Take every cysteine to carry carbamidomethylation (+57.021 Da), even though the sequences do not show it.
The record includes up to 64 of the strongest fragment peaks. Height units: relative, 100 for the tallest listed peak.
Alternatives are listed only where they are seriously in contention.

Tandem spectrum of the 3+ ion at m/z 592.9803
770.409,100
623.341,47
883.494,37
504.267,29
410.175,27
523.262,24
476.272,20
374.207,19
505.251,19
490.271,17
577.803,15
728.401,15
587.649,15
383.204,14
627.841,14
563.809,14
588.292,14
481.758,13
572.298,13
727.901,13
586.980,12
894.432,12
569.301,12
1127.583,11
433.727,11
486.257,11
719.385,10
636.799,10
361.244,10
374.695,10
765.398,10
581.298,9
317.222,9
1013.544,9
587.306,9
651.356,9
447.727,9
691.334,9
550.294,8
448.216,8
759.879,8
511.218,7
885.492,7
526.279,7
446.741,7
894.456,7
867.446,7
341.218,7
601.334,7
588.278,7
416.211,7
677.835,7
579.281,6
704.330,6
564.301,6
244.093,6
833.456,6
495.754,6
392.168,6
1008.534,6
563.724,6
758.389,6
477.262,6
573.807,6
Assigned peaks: {"y6+": 770.409, "y5+": 623.341, "y7+": 883.494, "b10++": 504.267, "b5+": 410.175, "b6+": 523.262, "y4+": 476.272, "b6-H2O+": 505.251, "b11++": 577.803, "y12++ isotope": 728.401, "b8++": 383.204, "y10++": 627.841, "y12++": 727.901, "precursor-H2O+++": 586.980, "b9+": 894.432, "y15+++": 569.301, "y12-NH3++": 719.385, "y3+": 361.244, "b8-NH3++": 374.695, "b8+": 765.398, "precursor-NH3+++": 587.306, "b7+": 651.356, "b9++": 447.727, "y14+++": 550.294, "internal FFDT": 511.218, "internal NE": 244.093, "b10-NH3++": 495.754, "b5-H2O+": 392.168}
Peptide: AGGHSIKNELFFDTLK
Posterior probability: 99%
Not ruled out: nothing close
Modified residues: none
Elemental formula: C81H125N21O24
Calculated monoisotopic mass: 1775.9206 Da
Mass error: -0.9 ppm
Matched intensity: 61%
Bonds covered: 12 of 15
Precursor neutral mass: 1775.919 Da
Stretches of unproven order: G3-H4, T14-K16

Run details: Organism(s): Adineta vaga. The sample: material: whole animal soluble protein extract. The peptides come from proteins digested with trypsin. The instrument in this experiment was timsTOF Pro.